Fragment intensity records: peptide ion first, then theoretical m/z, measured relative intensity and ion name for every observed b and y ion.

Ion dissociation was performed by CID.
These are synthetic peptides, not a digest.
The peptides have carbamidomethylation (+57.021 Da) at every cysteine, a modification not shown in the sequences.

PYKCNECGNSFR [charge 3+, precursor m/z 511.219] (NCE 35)
717.80; 9999 = y11++
636.27; 8466 = y10++
580.28; 6757 = y5
740.31; 3767 = y6
409.22; 2253 = y3
396.67; 1512 = b6++
523.26; 1495 = y4
476.69; 1359 = b7++
370.66; 1104 = y6++
261.12; 1047 = b2
322.19; 723 = y2
492.20; 695 = y8++
332.15; 661 = b5++
572.22; 636 = y9++
562.22; 566 = b9++
792.33; 507 = b6
663.29; 475 = b5
389.22; 464 = b3
175.12; 464 = y1
549.25; 432 = b4
679.27; 331 = b11++
1143.43; 323 = y9
869.36; 273 = y7
275.13; 234 = b4++
605.73; 210 = b10++
262.13; 207 = y4++
983.40; 175 = y8
435.18; 173 = y7++
952.37; 62 = b7
195.11; 40 = b3++
1009.39; 38 = b8
205.11; 38 = y3++
1210.46; 8 = b10
161.60; 6 = y2++

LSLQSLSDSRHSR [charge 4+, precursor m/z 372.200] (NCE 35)
422.70; 9999 = y7++
321.68; 2922 = y5++
429.23; 2539 = y11+++
458.24; 2368 = y12+++
522.76; 1744 = y9++
529.30; 1448 = b5
479.25; 1249 = y8++
282.14; 895 = y7+++
201.12; 719 = b2
379.19; 591 = y6++
348.84; 562 = y9+++
586.79; 442 = y10++
442.27; 397 = b4
319.83; 360 = y8+++
214.79; 256 = y5+++
391.53; 191 = y10+++
314.21; 81 = b3
175.12; 67 = y1
253.13; 57 = y6+++
642.34; 54 = y5
642.38; 54 = b6
643.33; 48 = y11++
399.21; 48 = y3
262.15; 36 = y2
278.16; 30 = y4++
544.29; 26 = b10++
844.40; 22 = y7
844.44; 22 = b8
656.34; 12 = b12++
729.41; 6 = b7
757.37; 4 = y6

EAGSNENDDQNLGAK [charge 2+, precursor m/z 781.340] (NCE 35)
974.45; 9999 = y9
681.30; 7197 = y13++
860.41; 5468 = y8
745.38; 5375 = y7
275.17; 5219 = y3
1103.50; 4855 = y10
502.30; 4675 = y5
630.36; 3112 = y6
388.26; 2929 = y4
1217.54; 2693 = y11
1287.51; 1689 = b12
932.32; 1285 = b9
609.27; 1194 = y11++
652.79; 811 = y12++
1415.57; 741 = b14
702.27; 709 = b7
716.82; 689 = y14++
588.23; 681 = b6
817.30; 604 = b8
552.25; 584 = y10++
1174.42; 449 = b11
459.18; 413 = b5
1060.38; 388 = b10
1344.53; 356 = b13
1361.59; 298 = y13
345.14; 141 = b4
258.11; 62 = b3
218.15; 44 = y2

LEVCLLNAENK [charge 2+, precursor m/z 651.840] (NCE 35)
1060.55; 9999 = y9
961.48; 9389 = y8
530.78; 9110 = y9++
575.28; 8686 = y5
688.36; 7045 = y6
801.45; 5380 = y7
728.40; 5180 = b6
243.13; 4431 = b2
615.32; 3230 = b5
461.24; 3122 = y4
1042.52; 1792 = b9
342.20; 1677 = b3
842.44; 1642 = b7
261.16; 1446 = y2
913.48; 1444 = b8
502.23; 1440 = b4
390.20; 1144 = y3
1156.57; 890 = b10
481.24; 513 = y8++
595.30; 312 = y10++
1189.59; 251 = y10
401.23; 39 = y7++
288.14; 14 = y5++

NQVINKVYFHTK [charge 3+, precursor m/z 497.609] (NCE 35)
624.86; 9999 = y10++
695.35; 3901 = y5
575.32; 3518 = y9++
243.11; 2282 = b2
385.22; 2049 = y3
480.27; 2020 = b8++
532.29; 1349 = y4
342.18; 1232 = b3
455.26; 1080 = b4
688.89; 922 = y11++
697.40; 895 = b6
518.78; 744 = y8++
348.18; 743 = y5++
622.33; 589 = b10++
397.71; 511 = y6++
796.47; 506 = b7
398.74; 477 = b7++
794.42; 414 = y6
672.86; 402 = b11++
349.20; 378 = b6++
461.76; 355 = y7++
248.16; 283 = y2
569.30; 156 = b5
266.65; 129 = y4++
553.80; 114 = b9++
959.53; 65 = b8
147.11; 59 = y1
922.51; 41 = y7
1036.56; 40 = y8
193.11; 29 = y3++
1106.60; 22 = b9
1149.64; 2 = y9

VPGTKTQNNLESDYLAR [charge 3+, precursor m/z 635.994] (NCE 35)
853.41; 9999 = y7
855.43; 9300 = y15++
724.36; 7837 = y6
903.95; 4489 = y16++
591.81; 2964 = b11++
522.30; 2045 = y4
527.29; 1746 = b10++
966.49; 1514 = y8
692.84; 1352 = b13++
470.75; 1221 = b9++
359.24; 580 = y3
826.44; 567 = b8
413.72; 503 = b8++
597.79; 499 = y10++
246.16; 498 = y2
712.34; 448 = y12++
712.40; 448 = b7
776.39; 380 = y13++
774.37; 339 = b14++
483.75; 312 = y8++
940.48; 306 = b9
830.91; 289 = b15++
866.43; 238 = b16++
197.13; 199 = b2
355.20; 184 = b4
1053.57; 179 = b10
540.77; 159 = y9++
1080.53; 157 = y9
427.21; 136 = y7++
584.34; 133 = b6
1194.57; 109 = y10
362.68; 88 = y6++
661.82; 55 = y11++
1423.68; 43 = y12
637.33; 34 = y5
319.17; 29 = y5++
1182.61; 22 = b11
254.15; 20 = b3

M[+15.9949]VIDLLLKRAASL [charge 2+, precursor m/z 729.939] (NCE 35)
984.66; 9999 = y9
645.40; 8949 = y6
517.31; 8896 = y5
606.89; 8529 = y11++
758.49; 8481 = y7
871.57; 7323 = y8
1099.68; 6806 = y10
664.39; 5468 = b12++
475.22; 5087 = b4
701.39; 4484 = b6
620.88; 3974 = b11++
588.31; 3632 = b5
492.83; 3510 = y9++
360.20; 3440 = b3
1212.77; 2734 = y11
814.47; 2568 = b7
550.35; 2416 = y10++
656.42; 1981 = y12++
219.13; 1581 = y2
247.11; 1346 = b2
585.36; 963 = b10++
1098.67; 929 = b9
549.84; 813 = b9++
361.21; 729 = y4
942.57; 525 = b8
379.75; 176 = y7++
436.29; 157 = y8++
1240.74; 130 = b11
1311.84; 130 = y12
1169.71; 127 = b10
1327.78; 69 = b12
290.17; 35 = y3
323.21; 11 = y6++

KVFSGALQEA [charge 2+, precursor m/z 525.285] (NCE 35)
480.76; 9999 = b9++
831.47; 5688 = b8
703.41; 3642 = b7
590.33; 2491 = b6
675.33; 2209 = y7
375.24; 2136 = b3
460.24; 2077 = y4
347.16; 1514 = y3
219.10; 1124 = y2
462.27; 1011 = b4
822.40; 889 = y8
588.30; 740 = y6
416.24; 707 = b8++
519.29; 564 = b5
228.17; 358 = b2
960.51; 340 = b9
352.21; 145 = b7++
531.28; 59 = y5
921.47; 57 = y9
295.67; 21 = b6++